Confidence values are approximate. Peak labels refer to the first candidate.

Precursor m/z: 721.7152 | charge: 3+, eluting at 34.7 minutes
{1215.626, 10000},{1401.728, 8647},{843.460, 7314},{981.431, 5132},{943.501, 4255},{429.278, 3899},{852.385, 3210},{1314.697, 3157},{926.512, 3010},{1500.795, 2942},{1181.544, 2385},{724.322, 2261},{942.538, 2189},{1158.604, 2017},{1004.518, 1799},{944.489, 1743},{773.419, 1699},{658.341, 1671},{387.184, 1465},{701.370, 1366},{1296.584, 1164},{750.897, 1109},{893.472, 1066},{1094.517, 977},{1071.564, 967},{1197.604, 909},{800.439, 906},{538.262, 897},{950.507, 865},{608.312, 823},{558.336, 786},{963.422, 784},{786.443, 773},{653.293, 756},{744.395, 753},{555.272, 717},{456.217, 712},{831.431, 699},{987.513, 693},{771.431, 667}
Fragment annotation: 1215.626: y12, 1401.728: y14, 843.460: y8, 429.278: y4, 1314.697: y13, 1500.795: y15, 942.538: y9, 1158.604: y11, 701.370: y14(2+), 750.897: y15(2+), 893.472: y18(2+), 1071.564: y10, 1197.604: y12-H2O, 800.439: y16(2+), 608.312: y12(2+), 786.443: y7, 744.395: b7-H2O, 831.431: b8-H2O, 987.513: b10-H2O
Putative peptide: YLTGEVVSVGSEVGEVEPGKK (0.99)
Modifications: none; Elemental formula: C95H155N23O34; Bond coverage: 12 of 20; Protein's organism: Arabidopsis thaliana; Residues the ladder does not order: Y1-T3, G4-E5, E15-E17, P18-K21

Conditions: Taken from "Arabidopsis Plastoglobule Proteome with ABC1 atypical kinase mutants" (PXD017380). The sample was prepared from Arabidopsis thaliana. Sample conditions: strain: Col-0; time: 2.5 weeks growth; medium: soil, 16 hour photoperiod. Proteolysis: trypsin. Source instrument: Q Exactive.